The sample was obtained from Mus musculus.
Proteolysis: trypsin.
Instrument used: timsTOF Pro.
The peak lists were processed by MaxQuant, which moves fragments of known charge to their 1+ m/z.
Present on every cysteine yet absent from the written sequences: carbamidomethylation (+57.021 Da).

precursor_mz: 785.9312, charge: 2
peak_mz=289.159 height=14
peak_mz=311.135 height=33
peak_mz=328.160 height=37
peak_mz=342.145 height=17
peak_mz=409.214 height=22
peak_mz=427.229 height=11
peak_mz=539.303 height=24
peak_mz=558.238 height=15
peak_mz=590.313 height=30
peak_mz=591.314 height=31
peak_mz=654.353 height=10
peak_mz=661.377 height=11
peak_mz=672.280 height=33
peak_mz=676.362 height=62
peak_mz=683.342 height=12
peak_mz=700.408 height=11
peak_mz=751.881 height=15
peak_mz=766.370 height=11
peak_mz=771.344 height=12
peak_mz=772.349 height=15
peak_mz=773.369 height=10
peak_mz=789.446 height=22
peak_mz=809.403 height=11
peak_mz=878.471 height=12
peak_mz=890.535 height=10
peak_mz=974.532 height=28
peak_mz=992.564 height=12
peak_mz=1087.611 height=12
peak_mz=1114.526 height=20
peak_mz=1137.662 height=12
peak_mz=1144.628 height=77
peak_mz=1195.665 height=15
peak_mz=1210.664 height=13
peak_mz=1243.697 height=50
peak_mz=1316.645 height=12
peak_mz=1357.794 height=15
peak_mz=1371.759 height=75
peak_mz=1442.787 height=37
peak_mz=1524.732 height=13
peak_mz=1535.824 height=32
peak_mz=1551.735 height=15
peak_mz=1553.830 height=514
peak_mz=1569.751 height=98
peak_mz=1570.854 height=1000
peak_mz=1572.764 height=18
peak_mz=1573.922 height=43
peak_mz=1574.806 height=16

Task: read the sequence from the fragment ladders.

The precursor's neutral mass is 1569.848 Da, given m/z 785.9312 and charge 2+.

In the y series, reading runs from the C-terminus and begins at water plus a proton (19.018):
y 289.159: +270.141 = a gap consistent with N + R
y 539.303: +250.144 = a gap consistent with H + L/I
y 676.362: +137.059 = H
y 789.446: +113.084 = L/I
y 974.532: +185.086 = a gap consistent with A + N, or G + Q
y 1087.611: +113.079 = L/I
y 1144.628: +57.017 = G
y 1243.697: +99.069 = V
y 1371.759: +128.062 = Q
y 1442.787: +71.028 = A
Remainder from the last y ion to MH+: 128.07 = Q

b series, read from the N-terminus, beginning at a proton (1.007):
b 328.160: +327.153 = a gap of unknown composition
b 427.229: +99.069 = V
b 654.353: +227.124 = a gap consistent with A + R, or L/I + N, or Q + V

The complement of y 974.532 lies 57.02 from b 654.353: G
The complement of y 789.446 lies 128.06 from b 654.353: Q

Together the steps give QAQVGLGQLH[250.144][270.141], with each open stretch written as its mass. L = Leu or Ile.

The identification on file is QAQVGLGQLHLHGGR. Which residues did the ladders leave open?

- LH: calculated 250.143, observed 250.144
- GGR: calculated 270.144, observed 270.141
Whole peptide: calculated 1569.849 Da, measured 1569.848.

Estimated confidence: confident
Labelled peaks: 289.16 (y3) | 539.30 (y5) | 676.36 (y6) | 789.45 (y7) | 974.53 (y9) | 1087.61 (y10) | 1144.63 (y11) | 1243.70 (y12) | 1371.76 (y13) | 1442.79 (y14) | 328.16 (b3) | 427.23 (b4) | 654.35 (b7) | 311.14 (b3-NH3) | 409.21 (b4-H2O) | 878.47 (b9-NH3) | 1570.85 (prec)